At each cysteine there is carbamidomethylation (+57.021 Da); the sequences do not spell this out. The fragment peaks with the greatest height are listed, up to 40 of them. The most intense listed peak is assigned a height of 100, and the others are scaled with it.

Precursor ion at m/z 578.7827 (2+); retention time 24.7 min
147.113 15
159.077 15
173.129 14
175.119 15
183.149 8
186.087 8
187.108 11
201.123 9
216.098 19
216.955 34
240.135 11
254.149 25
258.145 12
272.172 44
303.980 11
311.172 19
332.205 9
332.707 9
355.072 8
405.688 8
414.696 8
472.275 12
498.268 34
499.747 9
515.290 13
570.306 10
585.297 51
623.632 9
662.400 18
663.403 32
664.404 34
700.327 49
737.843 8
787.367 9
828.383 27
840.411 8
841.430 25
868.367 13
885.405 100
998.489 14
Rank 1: ASLGQDSPEPR, probability 99%
Mods: none
Formula: C47H77N15O19
Calculated mass: 1155.5520 Da
Error: -1.0 ppm
Bonds covered: 7 of 10
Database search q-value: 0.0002
From protein: Plexin domain containing 2 (PLXDC2, A0JN47)
Protein's organism: Bos taurus
Fragment matches: 885.405 -> b9, 585.297 -> y5, 700.327 -> y6, 272.172 -> y2, 498.268 -> y4, 828.383 -> y7, 254.149 -> b3-H2O, 311.172 -> b4-H2O, 175.119 -> y1, 159.077 -> b2, 173.129 -> internal SL-CO, 998.489 -> y9, 868.367 -> b9-NH3, 258.145 -> internal SLG, 240.135 -> internal SLG-H2O, 201.123 -> internal SL, 499.747 -> y9++, 414.696 -> y7++, 186.087 -> internal GQ, 405.688 -> y7-H2O++

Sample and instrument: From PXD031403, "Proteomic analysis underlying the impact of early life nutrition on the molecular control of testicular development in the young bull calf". Material from Bos taurus was analysed. The sample: material: testes parenchyma. The protein sample was treated with trypsin for digestion. The spectra come from Q Exactive, and fragmentation was by HCD.